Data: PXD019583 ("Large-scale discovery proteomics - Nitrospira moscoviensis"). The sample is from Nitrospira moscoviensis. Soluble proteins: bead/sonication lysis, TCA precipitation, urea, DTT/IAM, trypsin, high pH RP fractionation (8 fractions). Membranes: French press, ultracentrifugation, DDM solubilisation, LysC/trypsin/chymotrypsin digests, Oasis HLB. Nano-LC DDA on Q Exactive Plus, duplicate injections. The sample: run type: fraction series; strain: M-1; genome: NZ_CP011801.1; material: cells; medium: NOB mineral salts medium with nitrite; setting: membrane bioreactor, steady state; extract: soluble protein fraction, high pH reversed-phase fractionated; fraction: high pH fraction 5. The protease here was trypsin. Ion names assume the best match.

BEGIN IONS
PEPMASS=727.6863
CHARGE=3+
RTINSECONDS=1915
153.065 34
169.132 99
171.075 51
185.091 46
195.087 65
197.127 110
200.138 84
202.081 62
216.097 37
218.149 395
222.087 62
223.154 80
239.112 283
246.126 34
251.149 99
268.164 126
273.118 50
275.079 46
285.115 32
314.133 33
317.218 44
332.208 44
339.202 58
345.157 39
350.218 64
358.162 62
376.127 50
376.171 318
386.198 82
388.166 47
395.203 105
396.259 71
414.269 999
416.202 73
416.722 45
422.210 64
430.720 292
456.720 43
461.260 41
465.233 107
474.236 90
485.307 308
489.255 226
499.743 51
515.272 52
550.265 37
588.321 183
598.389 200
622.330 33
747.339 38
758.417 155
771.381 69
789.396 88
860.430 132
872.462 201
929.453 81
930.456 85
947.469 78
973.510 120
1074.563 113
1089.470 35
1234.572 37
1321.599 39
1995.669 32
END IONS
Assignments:
PV-CO internal 169.132
PV internal 197.127
y2-H2O 200.138
SN internal 202.081
TN internal 216.097
y2 218.149
HI-CO internal 223.154
b2 239.112
HI internal 251.149
APV internal 268.164
SNA internal 273.118
NC[Carbamidomethyl] internal 275.079
y3 317.218
APVA internal 339.202
C[Carbamidomethyl]LA internal 345.157
HIV internal 350.218
b3-H2O 358.162
TNC[Carbamidomethyl] internal 376.127
b3 376.171
b7-H2O²⁺ 386.198
NC[Carbamidomethyl]L internal 388.166
b7²⁺ 395.203
y4-H2O 396.259
y4 414.269
b8-NH3²⁺ 422.210
b8²⁺ 430.720
a4 461.260
b9-H2O²⁺ 465.233
b9²⁺ 474.236
y5 485.307
b4 489.255
b5 588.321
y6 598.389
y7 758.417
b7-H2O 771.381
b7 789.396
b8 860.430
y8 872.462
b9-H2O 929.453
b9-H2O 13C 930.456
b9 947.469
y9 973.510
y10 1074.563
Sequence: THHIVSNASC[Carbamidomethyl]TTNC[Carbamidomethyl]LAPVAK - confident, 99%
PTMs: carbamidomethylation on C10 and carbamidomethylation on C14; Elemental formula: C90H149N29O30S2; Precursor mass error: -4.4 ppm; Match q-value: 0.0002; Residues whose order the peaks leave open: T1-H2, S6-N7, A19-K20